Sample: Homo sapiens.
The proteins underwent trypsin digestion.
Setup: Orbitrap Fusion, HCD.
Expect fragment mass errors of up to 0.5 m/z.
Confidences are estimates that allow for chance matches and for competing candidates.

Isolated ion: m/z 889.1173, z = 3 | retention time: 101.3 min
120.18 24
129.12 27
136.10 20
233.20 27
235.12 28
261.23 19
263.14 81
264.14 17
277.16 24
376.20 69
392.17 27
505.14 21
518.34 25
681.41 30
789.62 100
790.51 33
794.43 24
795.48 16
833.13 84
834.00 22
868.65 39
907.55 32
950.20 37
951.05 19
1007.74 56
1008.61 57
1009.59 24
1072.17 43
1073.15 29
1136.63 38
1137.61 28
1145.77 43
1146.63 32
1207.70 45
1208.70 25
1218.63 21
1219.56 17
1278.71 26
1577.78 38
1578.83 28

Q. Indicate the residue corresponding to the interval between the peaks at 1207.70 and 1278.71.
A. The observed gap, 71.01, agrees with the residue mass of alanine (A), 71.04.

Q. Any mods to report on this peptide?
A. None.

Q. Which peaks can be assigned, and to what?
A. 518.34 (y5) | 681.41 (y6 +Y) | 794.43 (y7 +L) | 907.55 (y8 +L) | 1008.61 (y9 +T) | 1136.63 (y10 +Q) | 1207.70 (y11 +A) | 1278.71 (y12 +A) | 1577.78 (y15 +PTT) | 789.62 (y15++) | 833.13 (y16++ +S) | 868.65 (y17++ +A) | 950.20 (y18++ +Y) | 1007.74 (y19++ +D) | 1072.17 (y20++ +E) | 1145.77 (y21++ +F) | 263.14 (b2 +FD) | 376.20 (b3 +I) | 129.12 (y1-H2O) | 235.12 (a2) | 505.14 (b4-H2O or y9++) | 136.10 (immonium Y) | 1009.59 (y9 iso1) | 1137.61 (y10 iso1) | 1208.70 (y11 iso1) | 1578.83 (y15 iso1)

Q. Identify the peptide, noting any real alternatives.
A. FDIFEDYASPTTAAQTLLYTAAKK
Confidence in the match: 99%
Other candidates: none

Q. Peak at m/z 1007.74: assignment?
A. m/z 1007.74 = y19++; the last 19 residues (DYASPTTAAQTLLYTAAKK), charge 2+.